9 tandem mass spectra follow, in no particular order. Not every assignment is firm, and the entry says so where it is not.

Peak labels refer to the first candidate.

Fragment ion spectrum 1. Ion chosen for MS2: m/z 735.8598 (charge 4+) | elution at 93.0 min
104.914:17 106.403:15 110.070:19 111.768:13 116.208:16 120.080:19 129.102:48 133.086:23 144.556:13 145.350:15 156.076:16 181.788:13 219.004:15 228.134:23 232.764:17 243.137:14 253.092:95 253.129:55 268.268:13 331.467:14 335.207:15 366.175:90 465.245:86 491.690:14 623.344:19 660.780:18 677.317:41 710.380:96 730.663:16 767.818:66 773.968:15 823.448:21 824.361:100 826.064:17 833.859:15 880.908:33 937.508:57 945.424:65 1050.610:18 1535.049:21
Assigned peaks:
156.08 y(1) +H
253.13 y(2) +P
623.34 y(5) +ELK
710.38 y(6) +S
937.51 y(8) +NL
253.09 b(2) +DH
366.18 b(3) +L
465.25 b(4) +V
677.32 b(6) +PD
767.82 b(13)^2+
824.36 b(14)^2+ +L
880.91 b(15)^2+ +I
945.42 b(16)^2+ +E
228.13 int IN
110.07 imm(H)
First choice: DHLVPDPGC[Carbamidomethyl]HYDQLIEINLSELKPH via the M+1 peak (0.90)
Calculated mass: 2938.4283 Da; Matched intensity: 66%; Residues the ladder does not order: D1-H2, P5-D6, P7-Q13, N18-L19, E21-K23

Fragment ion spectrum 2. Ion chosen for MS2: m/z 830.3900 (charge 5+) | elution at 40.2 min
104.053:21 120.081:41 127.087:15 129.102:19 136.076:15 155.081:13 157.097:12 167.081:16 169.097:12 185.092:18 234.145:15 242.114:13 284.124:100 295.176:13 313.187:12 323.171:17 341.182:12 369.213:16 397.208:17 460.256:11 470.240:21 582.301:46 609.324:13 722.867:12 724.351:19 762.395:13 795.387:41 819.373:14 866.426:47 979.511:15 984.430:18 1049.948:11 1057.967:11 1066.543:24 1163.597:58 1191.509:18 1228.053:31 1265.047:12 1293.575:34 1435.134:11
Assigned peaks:
234.15 y(2) +SK
609.32 y(5) +FVE
724.35 y(6) +D
795.39 y(7) +A
866.43 y(8) +A
979.51 y(9) +L
1066.54 y(10) +S
1163.60 y(11) +P
582.30 y(11)^2+
129.10 y(1)-H2O
722.87 y(14)-H2O^2+
157.10 int PS-CO
167.08 int PS-H2O
169.10 int PA
185.09 int PS
284.12 int PAD
369.21 int PSLA
397.21 int PADL
104.05 imm(M)
120.08 imm(F)
First choice: C[Carbamidomethyl]C[Carbamidomethyl]EKPLLEKSHC[Carbamidomethyl]IAEVENDEM[Oxidation]PADLPSLAADFVESK (0.60)

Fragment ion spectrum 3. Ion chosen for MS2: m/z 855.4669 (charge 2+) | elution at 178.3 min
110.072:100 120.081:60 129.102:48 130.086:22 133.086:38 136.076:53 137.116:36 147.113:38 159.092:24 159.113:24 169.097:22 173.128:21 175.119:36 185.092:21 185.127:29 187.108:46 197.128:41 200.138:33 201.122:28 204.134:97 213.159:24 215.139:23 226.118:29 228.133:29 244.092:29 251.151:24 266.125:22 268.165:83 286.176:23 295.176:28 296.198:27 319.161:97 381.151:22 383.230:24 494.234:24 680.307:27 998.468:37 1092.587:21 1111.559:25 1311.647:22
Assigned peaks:
147.11 y(1) +K
204.13 y(2) +G
319.16 y(3) +N[Deamidated]
998.47 y(8)
1111.56 y(9) +L
187.11 b(2) +VS
286.18 b(3) +V
129.10 y(1)-H2O
130.09 y(1)-NH3
169.10 b(2)-H2O
268.17 b(3)-H2O
159.11 a(2)
173.13 int TV-CO
197.13 int LT-H2O
201.12 int TV
213.16 int VL
215.14 int LT
244.09 int QD
251.15 int LH
266.13 int HQ
381.15 int HQD
494.23 int LHQD
110.07 imm(H)
159.09 imm(W)
First choice: VSVLTVLHQDWLN[Deamidated]GK (0.99)
Calculated mass: 1708.9148 Da; Matched intensity: 65%; Residues the ladder does not order: V1-S2, L4-V6, H8-L12

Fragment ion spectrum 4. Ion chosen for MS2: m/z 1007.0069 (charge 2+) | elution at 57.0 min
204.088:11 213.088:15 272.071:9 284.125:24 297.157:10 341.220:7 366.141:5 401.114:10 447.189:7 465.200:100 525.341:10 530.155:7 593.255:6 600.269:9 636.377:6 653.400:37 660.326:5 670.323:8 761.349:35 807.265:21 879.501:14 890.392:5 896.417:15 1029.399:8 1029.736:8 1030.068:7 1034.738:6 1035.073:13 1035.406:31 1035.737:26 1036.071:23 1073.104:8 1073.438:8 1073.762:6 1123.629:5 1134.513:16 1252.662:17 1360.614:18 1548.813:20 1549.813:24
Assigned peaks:
465.20 y(4)
593.26 y(5) +Q
761.35 y(7) +PA
890.39 y(8) +E
1134.51 y(10) +PF
1360.61 y(12) +PE
341.22 b(3) +LVQ
525.34 b(5) +LA
653.40 b(7) +GA
879.50 b(9) +PE
1123.63 b(11) +PF
1252.66 b(12) +E
1548.81 b(15) +PAQ
447.19 y(4)-H2O
636.38 b(7)-NH3
213.09 int PD
284.13 int PDA
297.16 int PAQ
600.27 int PEPFE
670.32 int PFEPAQ
1549.81 b(15) 13C
First choice: LVQLAGAPEPFEPAQPDAY (0.90)
Calculated mass: 2011.9891 Da; Matched intensity: 63%; Residues the ladder does not order: L1-Q3, L4-A5, G6-A7, P8-E9, P10-F11, P13-A14, P16-Y19

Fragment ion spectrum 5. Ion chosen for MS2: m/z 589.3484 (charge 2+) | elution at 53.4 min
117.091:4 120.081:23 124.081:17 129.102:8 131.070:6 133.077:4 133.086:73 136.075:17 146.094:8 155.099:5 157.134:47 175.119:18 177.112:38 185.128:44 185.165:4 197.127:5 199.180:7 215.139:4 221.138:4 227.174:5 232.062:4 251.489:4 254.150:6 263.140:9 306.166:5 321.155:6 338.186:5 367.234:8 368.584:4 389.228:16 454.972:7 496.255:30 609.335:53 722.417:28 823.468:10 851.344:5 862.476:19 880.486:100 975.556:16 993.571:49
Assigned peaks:
175.12 y(1) +R
338.19 y(2) +Y
496.26 y(4) +SA
609.34 y(5) +I
722.42 y(6) +I
823.47 y(7) +T
880.49 y(8) +G
993.57 y(9) +L
185.13 b(2) +AL
321.16 y(2)-NH3
862.48 y(8)-H2O
975.56 y(9)-H2O
157.13 a(2)
197.13 int TI-H2O
199.18 int LL-CO
215.14 int TI
227.17 int LL
136.08 imm(Y)
First choice: ALLGTIISAYR (0.99)
Calculated mass: 1176.6867 Da; Matched intensity: 64%; Residues the ladder does not order: A1-L2, S8-A9

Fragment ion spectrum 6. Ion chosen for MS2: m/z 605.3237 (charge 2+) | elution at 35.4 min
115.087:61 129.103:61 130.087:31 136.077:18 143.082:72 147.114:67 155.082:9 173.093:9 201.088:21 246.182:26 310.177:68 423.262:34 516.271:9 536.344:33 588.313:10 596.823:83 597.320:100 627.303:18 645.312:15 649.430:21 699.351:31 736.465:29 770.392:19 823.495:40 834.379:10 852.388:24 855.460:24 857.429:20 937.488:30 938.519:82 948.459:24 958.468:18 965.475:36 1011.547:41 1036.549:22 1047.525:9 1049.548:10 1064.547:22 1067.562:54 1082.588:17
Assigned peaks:
147.11 y(1) +K
310.18 y(2) +Y
423.26 y(3) +I
536.34 y(4) +L
649.43 y(5) +L
736.47 y(6) +S
823.50 y(7) +S
938.52 y(8) +D
1067.56 y(9) +E
143.08 b(2) +AA
129.10 y(1)-H2O
130.09 y(1)-NH3
1049.55 y(9)-H2O
115.09 a(2)
173.09 int AE-CO
201.09 int AE
136.08 imm(Y)
First choice: AAEDSSLLIYK (0.99)
Calculated mass: 1208.6289 Da; Matched intensity: 54%; Residues the ladder does not order: none

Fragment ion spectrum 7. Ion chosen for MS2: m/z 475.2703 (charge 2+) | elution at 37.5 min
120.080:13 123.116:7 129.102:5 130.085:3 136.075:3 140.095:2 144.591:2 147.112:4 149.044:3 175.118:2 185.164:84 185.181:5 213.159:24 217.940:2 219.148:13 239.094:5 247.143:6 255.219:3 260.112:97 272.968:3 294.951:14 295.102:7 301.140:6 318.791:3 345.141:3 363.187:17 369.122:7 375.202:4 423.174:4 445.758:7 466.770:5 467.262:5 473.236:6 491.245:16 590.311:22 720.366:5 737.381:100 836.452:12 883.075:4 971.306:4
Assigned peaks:
147.11 y(1) +K
363.19 y(3) +TD
491.25 y(4) +Q
590.31 y(5) +V
737.38 y(6) +F
836.45 y(7) +V
213.16 b(2) +LV
129.10 y(1)-H2O
130.09 y(1)-NH3
473.24 y(4)-H2O
185.16 a(2)
219.15 int VF-CO
247.14 int VF
345.14 int QTD
375.20 int FVQ
120.08 imm(F)
First choice: LVFVQTDK (0.99)
Calculated mass: 948.5280 Da; Matched intensity: 62%; Residues the ladder does not order: T6-D7

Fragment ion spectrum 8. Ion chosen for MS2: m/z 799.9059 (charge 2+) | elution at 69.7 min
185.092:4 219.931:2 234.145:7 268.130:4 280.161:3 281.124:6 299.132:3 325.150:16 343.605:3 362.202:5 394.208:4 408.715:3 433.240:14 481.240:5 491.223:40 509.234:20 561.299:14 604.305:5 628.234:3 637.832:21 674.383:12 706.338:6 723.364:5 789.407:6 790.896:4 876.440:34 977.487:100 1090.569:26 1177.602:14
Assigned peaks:
234.15 y(2) +SK
362.20 y(3) +Q
433.24 y(4) +A
561.30 y(5) +Q
674.38 y(6) +L
789.41 y(7) +D
876.44 y(8) +S
977.49 y(9) +T
1090.57 y(10) +L
1177.60 y(11) +S
637.83 y(12)^2+ +P
268.13 b(3) +[Gln->pyro-Glu]-QVG
325.15 b(4) +G
509.23 b(6) +PS
723.36 b(8) +LT
491.22 b(6)-H2O
604.31 b(7)-H2O
706.34 b(8)-NH3
481.24 a(6)
790.90 precursor-H2O^2+
185.09 int PS
299.13 int GGPS
First choice: [Gln->pyro-Glu]-QVGGPSLTSDLQAQSK (0.99)
Calculated mass: 1597.7948 Da; Matched intensity: 94%; Residues the ladder does not order: Q1-G3, S15-K16

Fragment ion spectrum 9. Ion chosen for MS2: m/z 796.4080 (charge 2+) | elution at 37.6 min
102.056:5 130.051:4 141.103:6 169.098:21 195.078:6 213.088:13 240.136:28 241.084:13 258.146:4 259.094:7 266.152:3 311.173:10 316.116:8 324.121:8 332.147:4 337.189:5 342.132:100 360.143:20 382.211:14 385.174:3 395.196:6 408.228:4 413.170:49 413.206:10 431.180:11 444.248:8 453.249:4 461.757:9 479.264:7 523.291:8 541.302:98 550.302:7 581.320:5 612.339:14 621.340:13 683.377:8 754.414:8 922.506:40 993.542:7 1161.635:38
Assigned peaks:
612.34 y(6)
683.38 y(7) +A
754.41 y(8) +A
922.51 y(10) +PA
461.76 y(10)^2+
993.54 y(11) +A
1161.64 y(13) +PA
581.32 y(13)^2+
130.05 b(1) +[Acetyl]-S
259.09 b(2) +E
360.14 b(3) +T
431.18 b(4) +A
241.08 b(2)-H2O
342.13 b(3)-H2O
413.17 b(4)-H2O
102.06 a(1)
332.15 a(3)
141.10 int AP-CO
169.10 int AP
240.14 int APA
258.15 int EK
266.15 int APP
311.17 int APAA
337.19 int PAAP
395.20 int PPAE
408.23 int PAAPA
479.26 int PAAPAA
523.29 int PPAEK
First choice: [Acetyl]-SETAPAAPAAAPPAEKA (0.98)
Calculated mass: 1590.7890 Da; Matched intensity: 70%; Residues the ladder does not order: P5-A6, P8-A9, P12-A17

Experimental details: Source organism: Homo sapiens. Fragmentation mode: HCD.